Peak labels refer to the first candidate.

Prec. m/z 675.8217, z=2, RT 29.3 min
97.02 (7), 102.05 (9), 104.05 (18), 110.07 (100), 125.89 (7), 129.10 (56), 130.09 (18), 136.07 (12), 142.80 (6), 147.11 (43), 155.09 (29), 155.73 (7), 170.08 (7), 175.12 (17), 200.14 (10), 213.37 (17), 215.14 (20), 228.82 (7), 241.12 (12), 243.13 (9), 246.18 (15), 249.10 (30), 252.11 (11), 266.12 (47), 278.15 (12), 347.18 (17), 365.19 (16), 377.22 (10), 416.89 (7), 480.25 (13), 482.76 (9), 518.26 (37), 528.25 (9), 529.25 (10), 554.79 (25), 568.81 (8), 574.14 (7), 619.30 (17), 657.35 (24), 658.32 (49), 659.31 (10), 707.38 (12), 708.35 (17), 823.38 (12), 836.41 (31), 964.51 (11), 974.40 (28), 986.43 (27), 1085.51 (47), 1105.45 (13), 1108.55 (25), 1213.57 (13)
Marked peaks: 147.11 y1 +K; 246.18 y2 +V; 377.22 y3 +M; 708.35 y6 +TTE; 823.38 y7 +D; 986.43 y8 +Y; 1085.51 y9 +V; 1213.57 y10 +Q; 266.12 b2 +HQ; 365.19 b3 +V; 528.25 b4 +Y; 974.40 b8; 1105.45 b9 +M; 129.10 y1-H2O; 130.09 y1-NH3; 249.10 b2-NH3; 347.18 b3-H2O; 102.05 imm E; 104.05 imm M; 110.07 imm H; 136.07 imm Y
Match: HQVYDTTEMVK
Confidence: 99%
Molecular formula: C58H91N15O20S | Mass error: +0.2 ppm | Share of listed intensity explained: 54% | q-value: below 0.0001 | Measured neutral mass: 1349.629 Da

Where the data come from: Species of origin: Maribacter sp. MAR_2009_72. Recorded for this sample: strain: MAR_2009_72 (DSM 29384); material: cells; medium: HaHa_100V with 0.3 g/L casamino acids; treatment: galactose; dose: 2 g/L; time: harvest at OD600 0.25. Digest: trypsin. Instrument: Q Exactive HF (fragmentation by HCD).